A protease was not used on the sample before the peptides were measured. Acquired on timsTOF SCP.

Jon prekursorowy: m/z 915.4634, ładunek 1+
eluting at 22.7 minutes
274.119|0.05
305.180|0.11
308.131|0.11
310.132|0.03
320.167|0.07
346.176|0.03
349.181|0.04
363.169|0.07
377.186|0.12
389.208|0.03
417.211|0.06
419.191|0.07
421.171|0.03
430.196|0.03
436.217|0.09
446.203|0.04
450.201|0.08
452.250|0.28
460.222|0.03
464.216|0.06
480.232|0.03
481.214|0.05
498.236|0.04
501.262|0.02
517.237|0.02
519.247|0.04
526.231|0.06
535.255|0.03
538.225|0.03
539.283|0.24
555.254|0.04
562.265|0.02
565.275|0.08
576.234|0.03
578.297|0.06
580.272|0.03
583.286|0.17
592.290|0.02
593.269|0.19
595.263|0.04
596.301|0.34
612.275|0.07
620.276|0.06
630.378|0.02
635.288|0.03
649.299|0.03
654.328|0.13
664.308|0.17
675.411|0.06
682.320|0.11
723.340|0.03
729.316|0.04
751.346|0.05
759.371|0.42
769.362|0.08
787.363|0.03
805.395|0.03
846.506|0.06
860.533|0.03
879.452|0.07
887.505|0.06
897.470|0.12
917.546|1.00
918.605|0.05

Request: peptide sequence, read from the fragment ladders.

Since the precursor at m/z 915.4634 has charge 1+, its neutral mass is 914.456 Da.

Beginning at water plus a proton (19.018), read the y ions from the C-terminus:
y ion 305.180: +286.162 = a gap, left open
y ion 452.250: +147.070 = F
y ion 539.283: +87.033 = S
y ion 596.301: +57.018 = G
y ion 759.371: +163.070 = Y
Whole peptide (MH+) minus the last y ion: 156.09 = possibly R, or G + V

b series, read from the N-terminus, beginning at a proton (1.007):
b ion 320.167: +319.160 = possibly R + Y
b ion 377.186: +57.019 = G
b ion 464.216: +87.030 = S
b ion 682.320: +218.104 = possibly A + F
b ion 769.362: +87.042 = S
End of the b ladder to MH+ - H2O: 128.09 = K

b 682.320 plus y 305.180 differs from the neutral mass plus two protons by 71.03 = A

Partial sequence: (156.09 Da)YGSFASK.

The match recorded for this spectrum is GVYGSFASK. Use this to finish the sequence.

Gap 156.09 -> GV (156.090)
Its calculated mass is 914.450 Da, and the precursor gives 914.456.

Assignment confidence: 99%
What each peak is:
ion	m/z
y3	305.180
y4	452.250
y5	539.283
y6	596.301
y7	759.371
b3	320.167
b4	377.186
b5	464.216
b7	682.320
b8	769.362
y6-H2O	578.297
b5-H2O	446.203
b6-H2O	593.269
b7-H2O	664.308
b8-H2O	751.346
a5	436.217
a7	654.328
prec-H2O	897.470
internal GSFA	363.169